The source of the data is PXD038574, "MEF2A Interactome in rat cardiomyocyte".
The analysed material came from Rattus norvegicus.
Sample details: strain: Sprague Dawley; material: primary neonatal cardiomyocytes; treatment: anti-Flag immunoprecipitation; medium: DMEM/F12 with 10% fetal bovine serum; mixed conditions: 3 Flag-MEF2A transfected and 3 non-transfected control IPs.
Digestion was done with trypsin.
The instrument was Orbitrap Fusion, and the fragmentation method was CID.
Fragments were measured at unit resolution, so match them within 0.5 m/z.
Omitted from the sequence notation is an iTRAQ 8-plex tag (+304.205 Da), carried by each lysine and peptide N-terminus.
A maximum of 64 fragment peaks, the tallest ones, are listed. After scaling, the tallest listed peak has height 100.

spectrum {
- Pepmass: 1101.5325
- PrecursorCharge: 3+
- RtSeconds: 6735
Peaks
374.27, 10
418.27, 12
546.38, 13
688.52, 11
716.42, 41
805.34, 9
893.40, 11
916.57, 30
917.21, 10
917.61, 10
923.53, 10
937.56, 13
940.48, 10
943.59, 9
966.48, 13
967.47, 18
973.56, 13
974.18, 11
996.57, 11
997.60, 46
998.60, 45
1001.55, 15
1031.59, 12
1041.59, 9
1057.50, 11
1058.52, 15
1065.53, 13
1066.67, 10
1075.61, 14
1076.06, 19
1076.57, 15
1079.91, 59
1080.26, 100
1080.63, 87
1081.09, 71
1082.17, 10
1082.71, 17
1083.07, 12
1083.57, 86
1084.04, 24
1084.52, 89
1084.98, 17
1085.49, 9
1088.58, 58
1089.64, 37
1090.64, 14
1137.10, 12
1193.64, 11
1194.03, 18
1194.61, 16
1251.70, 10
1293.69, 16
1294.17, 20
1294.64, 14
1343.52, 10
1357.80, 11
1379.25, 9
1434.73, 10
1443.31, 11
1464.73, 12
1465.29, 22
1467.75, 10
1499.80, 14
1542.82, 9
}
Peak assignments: y(4) (374.27), y(8) (716.42), y(12) (1088.58), y(15) (1357.80), y(25)^2+ (1194.03), y(26)^2+ (1251.70), y(28)^2+ (1343.52), y(30)^2+ (1443.31), b(1) (418.27), b(4) (688.52), b(6) (916.57), b(16)^2+ (973.56), b(23)^2+ (1294.17), b(27)^2+ (1465.29), b(18)-H2O^2+ (1041.59), y(6) or b(2) (546.38), y(11) or b(7) (1031.59), y(29)^2+ or b(25)^2+ (1379.25), y(12) isotope (1089.64)
Hits:
* LQAALDN(+0.98)EAGGRPAM(+15.99)EPGN(+0.98)GSLDLGGDAAGR (50%)
* LQAALDNEAGGR(+0.98)PAM(+15.99)EPGN(+0.98)GSLDLGGDAAGR (5%)
These differ only in where the modification sits.
Measured neutral mass: 3301.576 Da